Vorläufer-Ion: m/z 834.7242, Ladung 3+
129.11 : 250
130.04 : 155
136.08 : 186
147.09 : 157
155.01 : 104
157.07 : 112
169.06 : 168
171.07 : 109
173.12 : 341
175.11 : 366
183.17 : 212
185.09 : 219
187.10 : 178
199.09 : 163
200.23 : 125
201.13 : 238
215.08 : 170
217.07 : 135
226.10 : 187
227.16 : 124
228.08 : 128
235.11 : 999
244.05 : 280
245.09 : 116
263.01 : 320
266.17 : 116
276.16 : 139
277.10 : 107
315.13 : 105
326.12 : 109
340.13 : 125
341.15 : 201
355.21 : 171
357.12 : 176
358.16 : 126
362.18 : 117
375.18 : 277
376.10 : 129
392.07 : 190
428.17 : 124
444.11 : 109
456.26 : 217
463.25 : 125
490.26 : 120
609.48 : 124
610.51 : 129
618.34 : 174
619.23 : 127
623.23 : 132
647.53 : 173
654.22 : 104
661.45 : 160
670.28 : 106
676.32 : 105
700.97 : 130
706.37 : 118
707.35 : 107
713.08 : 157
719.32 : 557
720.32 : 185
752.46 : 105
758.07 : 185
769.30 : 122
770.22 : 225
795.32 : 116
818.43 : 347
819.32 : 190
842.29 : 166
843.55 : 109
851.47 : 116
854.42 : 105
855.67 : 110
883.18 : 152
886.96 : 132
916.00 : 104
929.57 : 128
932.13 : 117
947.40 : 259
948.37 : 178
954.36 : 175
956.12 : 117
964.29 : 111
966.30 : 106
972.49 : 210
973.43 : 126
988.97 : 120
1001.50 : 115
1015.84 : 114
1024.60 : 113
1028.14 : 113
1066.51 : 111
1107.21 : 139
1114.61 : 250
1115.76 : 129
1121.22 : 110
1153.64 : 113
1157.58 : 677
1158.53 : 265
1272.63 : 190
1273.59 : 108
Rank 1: DFEALM[Oxidation]NQHQDPLEVTQDVTR
Match confidence: 99%
Molecular formula: C105H164N30O39S
Intensity explained: 32%
Protein match: Angiopoietin-1 receptor (Tek, Q02858)
Species: Mus musculus
Fragment assignments:
  157.07 y1-H2O
  175.11 y1
  235.11 a2
  263.01 b2
  276.16 y2
  375.18 y3
  392.07 b3
  490.26 y4
  618.34 y5
  700.97 y12^2+
  719.32 y6
  720.32 y6 M+1
  769.30 y13^2+ or b13-H2O^2+
  818.43 y7
  947.40 y8
  1157.58 y10
  1158.53 y10 M+1
  1272.63 y11
  1273.59 y11 M+1

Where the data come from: The specimen is from Mus musculus. Sample conditions: material: endothelial cells. Which instrument? Orbitrap Fusion Lumos. The fragment scans are low resolution (about ±0.5 m/z).